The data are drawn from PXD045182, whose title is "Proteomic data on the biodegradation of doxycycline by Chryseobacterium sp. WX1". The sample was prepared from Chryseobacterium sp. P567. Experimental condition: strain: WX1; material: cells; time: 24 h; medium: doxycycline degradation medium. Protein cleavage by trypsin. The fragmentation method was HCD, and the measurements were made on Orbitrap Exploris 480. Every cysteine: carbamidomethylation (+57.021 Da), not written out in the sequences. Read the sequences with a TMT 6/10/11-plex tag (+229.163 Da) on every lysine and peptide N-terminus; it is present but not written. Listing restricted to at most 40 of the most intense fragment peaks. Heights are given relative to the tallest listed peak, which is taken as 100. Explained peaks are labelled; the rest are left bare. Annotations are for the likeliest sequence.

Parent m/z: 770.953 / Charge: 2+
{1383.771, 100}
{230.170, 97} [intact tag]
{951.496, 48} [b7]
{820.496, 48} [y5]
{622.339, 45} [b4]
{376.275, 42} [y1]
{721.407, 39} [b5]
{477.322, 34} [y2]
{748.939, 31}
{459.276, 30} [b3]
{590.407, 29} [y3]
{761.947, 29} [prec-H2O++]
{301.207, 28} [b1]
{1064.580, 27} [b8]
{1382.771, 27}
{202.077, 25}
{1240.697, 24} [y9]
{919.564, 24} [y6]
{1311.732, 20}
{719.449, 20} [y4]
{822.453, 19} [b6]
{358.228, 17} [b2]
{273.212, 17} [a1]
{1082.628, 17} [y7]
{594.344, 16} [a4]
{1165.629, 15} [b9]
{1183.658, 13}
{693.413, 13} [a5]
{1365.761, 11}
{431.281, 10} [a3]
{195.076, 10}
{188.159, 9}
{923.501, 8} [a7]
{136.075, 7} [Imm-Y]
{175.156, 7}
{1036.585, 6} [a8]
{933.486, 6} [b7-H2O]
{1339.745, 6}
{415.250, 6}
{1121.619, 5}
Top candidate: AGTYVTELTK [99%]
Formula: C64[13C]8H119N13[15N]2O21
Share of listed intensity explained: 73%
Source protein: Peptide methionine sulfoxide reductase MsrA (msrA, A0A411DSG7)
Measured neutral mass: 1539.891 Da
Termini: one end was not made by the enzyme
Order taken from the database: none